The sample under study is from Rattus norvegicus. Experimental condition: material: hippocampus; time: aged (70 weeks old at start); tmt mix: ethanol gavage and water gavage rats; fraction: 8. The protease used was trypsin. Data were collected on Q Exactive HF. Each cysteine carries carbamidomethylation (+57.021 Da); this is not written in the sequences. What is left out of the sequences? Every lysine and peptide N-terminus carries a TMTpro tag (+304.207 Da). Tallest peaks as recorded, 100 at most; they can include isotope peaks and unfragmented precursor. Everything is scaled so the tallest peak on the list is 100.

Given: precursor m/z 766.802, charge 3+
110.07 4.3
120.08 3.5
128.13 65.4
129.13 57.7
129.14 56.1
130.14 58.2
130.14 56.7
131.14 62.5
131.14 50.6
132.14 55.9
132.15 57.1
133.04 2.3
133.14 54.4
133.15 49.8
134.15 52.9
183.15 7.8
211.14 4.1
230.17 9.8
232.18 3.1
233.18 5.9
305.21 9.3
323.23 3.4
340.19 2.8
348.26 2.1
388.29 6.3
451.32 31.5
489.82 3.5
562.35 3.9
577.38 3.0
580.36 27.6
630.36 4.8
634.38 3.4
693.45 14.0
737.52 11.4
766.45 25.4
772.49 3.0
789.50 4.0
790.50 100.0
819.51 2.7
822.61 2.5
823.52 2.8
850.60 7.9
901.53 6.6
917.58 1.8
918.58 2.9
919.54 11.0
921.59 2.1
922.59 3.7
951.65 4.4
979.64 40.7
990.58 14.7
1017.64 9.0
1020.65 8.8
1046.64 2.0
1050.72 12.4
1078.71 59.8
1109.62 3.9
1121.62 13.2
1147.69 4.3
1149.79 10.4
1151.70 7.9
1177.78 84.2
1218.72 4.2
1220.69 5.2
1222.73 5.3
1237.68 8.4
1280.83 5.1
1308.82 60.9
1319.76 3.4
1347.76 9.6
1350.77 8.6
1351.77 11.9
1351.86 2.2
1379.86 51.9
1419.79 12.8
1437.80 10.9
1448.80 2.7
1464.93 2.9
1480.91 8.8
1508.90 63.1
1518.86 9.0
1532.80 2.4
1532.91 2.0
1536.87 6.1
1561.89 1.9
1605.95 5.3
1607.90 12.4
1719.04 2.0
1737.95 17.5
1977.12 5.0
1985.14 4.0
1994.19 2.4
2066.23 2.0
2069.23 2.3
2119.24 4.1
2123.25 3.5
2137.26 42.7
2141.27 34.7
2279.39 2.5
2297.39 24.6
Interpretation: KIEVVMAEPLEK [99%]
Calculated mass: 2297.3850 Da; Cleavages seen: 11 of 11; Measured neutral mass: 2297.384 Da
Annotation: reporter 128.13, reporter 129.13, reporter 129.14, reporter 130.14, reporter 130.14, reporter 131.14, reporter 131.14, reporter 132.14, reporter 132.15, reporter 133.14, reporter 133.15, reporter 134.15, int(PL-28) 183.15, int(PL) 211.14, tag ion 305.21, int(EPL) 340.19, y(1) 451.32, y(2)-18 562.35, y(2) 580.36, y(3) 693.45, b(1) 737.52, y(4)-18 772.49, y(4) 790.50, a(2) 822.61, b(2) 850.60, y(5)-18 901.53, y(5) 919.54, a(3) 951.65, b(3) 979.64, y(6) 990.58, a(4) 1050.72, b(4) 1078.71, y(7) 1121.62, a(5) 1149.79, b(5) 1177.78, y(8) 1220.69, a(6) 1280.83, b(6) 1308.82, y(9) 1319.76, a(7) 1351.86, b(7) 1379.86, y(10) 1448.80, a(8) 1480.91, b(8) 1508.90, y(11) 1561.89, b(9) 1605.95, b(10) 1719.04